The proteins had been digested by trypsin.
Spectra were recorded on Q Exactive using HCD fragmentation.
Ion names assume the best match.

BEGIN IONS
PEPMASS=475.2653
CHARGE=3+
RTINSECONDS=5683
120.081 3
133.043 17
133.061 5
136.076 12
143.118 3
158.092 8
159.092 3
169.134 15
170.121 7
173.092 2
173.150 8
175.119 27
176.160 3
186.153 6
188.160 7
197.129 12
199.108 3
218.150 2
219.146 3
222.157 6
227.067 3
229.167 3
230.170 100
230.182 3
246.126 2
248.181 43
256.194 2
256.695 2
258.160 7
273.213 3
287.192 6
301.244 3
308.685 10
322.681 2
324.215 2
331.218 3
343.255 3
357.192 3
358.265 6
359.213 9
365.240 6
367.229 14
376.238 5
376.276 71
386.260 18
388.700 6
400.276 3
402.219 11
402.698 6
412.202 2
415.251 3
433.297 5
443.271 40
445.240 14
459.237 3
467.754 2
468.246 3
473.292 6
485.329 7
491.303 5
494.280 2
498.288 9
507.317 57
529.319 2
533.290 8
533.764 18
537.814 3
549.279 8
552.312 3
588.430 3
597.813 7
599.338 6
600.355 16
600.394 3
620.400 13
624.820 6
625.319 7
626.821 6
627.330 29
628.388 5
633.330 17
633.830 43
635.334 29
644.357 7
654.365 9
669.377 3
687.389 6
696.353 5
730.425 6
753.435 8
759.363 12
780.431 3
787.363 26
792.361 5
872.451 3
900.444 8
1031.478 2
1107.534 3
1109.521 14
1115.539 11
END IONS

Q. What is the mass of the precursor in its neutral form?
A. 1422.774 Da; that is (m/z − 1.00728) times 3.

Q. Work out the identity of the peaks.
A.
| m/z | ion |
|---|---|
| 230.170 | tag ion |
| 376.276 | y1 |
| 507.317 | y2 |
| 627.330 | b3-NH3 |
| 787.363 | b4-NH3 |
| 133.043 | immonium C(cam) |
| 620.400 | y3 |
| 498.288 | b2-NH3 |
| 359.213 | b1 |
| 533.290 | y6 2+ |
| 900.444 | b5-NH3 |
| 258.160 | b2 2+ |
| 644.357 | b3 |
| 358.265 | y1-H2O |
| 402.698 | b4 2+ |
| 780.431 | y4 |
| 331.218 | a1 |
| 459.237 | b5 2+ |
| 1031.478 | b6-NH3 |
| 322.681 | b3 2+ |

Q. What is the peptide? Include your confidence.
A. [TMT6plex]-EREC[Carbamidomethyl]LMK[TMT6plex] (almost certain)

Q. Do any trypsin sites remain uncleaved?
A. The count is 1, after R2.

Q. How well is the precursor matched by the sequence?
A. The m/z calculates to 475.2649, so the error is +0.8 ppm.